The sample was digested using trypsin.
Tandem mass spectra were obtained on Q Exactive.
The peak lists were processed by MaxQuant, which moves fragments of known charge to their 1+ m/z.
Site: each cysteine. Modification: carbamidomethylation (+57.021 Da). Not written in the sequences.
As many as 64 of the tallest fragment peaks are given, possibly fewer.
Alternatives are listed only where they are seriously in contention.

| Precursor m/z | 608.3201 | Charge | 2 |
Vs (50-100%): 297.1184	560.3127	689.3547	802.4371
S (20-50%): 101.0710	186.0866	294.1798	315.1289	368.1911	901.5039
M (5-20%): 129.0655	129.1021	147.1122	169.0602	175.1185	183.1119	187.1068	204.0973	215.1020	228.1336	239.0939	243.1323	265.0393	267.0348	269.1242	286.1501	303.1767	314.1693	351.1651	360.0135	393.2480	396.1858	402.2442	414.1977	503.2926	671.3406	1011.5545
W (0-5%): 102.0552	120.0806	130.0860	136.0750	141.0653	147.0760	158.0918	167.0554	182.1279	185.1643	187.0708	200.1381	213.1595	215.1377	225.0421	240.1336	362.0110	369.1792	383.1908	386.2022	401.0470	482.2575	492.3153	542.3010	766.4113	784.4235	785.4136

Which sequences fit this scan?
EGQVLEGTVQR, probability 99%

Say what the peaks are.
  101.0710 imm Q
  102.0552 a1
  158.0918 y1-NH3
  169.0602 b2-H2O
  175.1185 y1
  185.1643 internal VL-CO
  186.0866 internal GQ
  187.0708 b2
  200.1381 internal QV-CO
  213.1595 internal VL
  215.1377 internal LE-CO
  228.1336 internal QV
  243.1323 internal LE
  286.1501 y2-NH3
  297.1184 b3-H2O
  303.1767 y2
  315.1289 b3
  386.2022 a4
  396.1858 b4-H2O
  402.2442 y3
  414.1977 b4
  503.2926 y4
  542.3010 y5-H2O
  560.3127 y5
  671.3406 y6-H2O
  689.3547 y6
  784.4235 y7-H2O
  785.4136 y7-NH3
  802.4371 y7
  901.5039 y8
  1011.5545 y9-H2O

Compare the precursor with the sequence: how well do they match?
Compared with the calculated m/z (608.3200), the error amounts to +0.1 ppm.

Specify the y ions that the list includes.
y1, y2, y3, y4, y5, y6, y7 and y8.